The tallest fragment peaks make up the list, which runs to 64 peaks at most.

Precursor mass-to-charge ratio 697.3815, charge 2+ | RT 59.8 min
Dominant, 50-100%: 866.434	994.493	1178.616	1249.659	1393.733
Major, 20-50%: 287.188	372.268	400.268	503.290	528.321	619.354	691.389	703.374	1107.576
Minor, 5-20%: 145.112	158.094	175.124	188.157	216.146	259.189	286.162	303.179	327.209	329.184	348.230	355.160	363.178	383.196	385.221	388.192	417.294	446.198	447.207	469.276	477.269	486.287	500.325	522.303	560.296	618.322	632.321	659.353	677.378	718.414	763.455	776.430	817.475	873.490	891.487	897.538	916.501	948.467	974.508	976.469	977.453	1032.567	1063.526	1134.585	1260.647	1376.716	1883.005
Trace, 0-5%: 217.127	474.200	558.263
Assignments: 158.094 [y1-NH3], 216.146 [b1], 259.189 [a2], 303.179 [y2], 329.184 [TVQ internal], 372.268 [a3], 385.221 [y3-NH3], 400.268 [b3], 503.290 [y4], 528.321 [b4], 691.389 [b5], 703.374 [y6], 866.434 [y7], 974.508 [b8-H2O], 994.493 [y8], 1107.576 [y9], 1178.616 [y10]
Sequence: [iTRAQ4plex]-AALQYAETVQR (99%)
Modifications: an iTRAQ 4-plex tag on the N-terminus; Formula: C58[13C]3H100N17[15N]O19; Calculated mass: 1392.7483 Da; Error: +0.1 ppm; Matched intensity: 42%; Bond coverage: 7 of 10; Source protein: Acireductone dioxygenase (mtnD, A0A2W1K832); Protein positions: 2-12; Taxon: Acidithiobacillus ferrooxidans; Precursor neutral mass: 1392.748 Da

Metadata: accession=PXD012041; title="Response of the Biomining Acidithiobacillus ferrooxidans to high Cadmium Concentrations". Species of origin: Acidithiobacillus ferrooxidans ATCC 53993. Sample conditions: strain: ATCC 53993; material: cells; itraq mix: control (114), adapted to 100 mM CdSO4 (115), 60 min shock in 75 mM CdSO4 (116). Digestion protease: trypsin. Instrument used: TripleTOF 5600.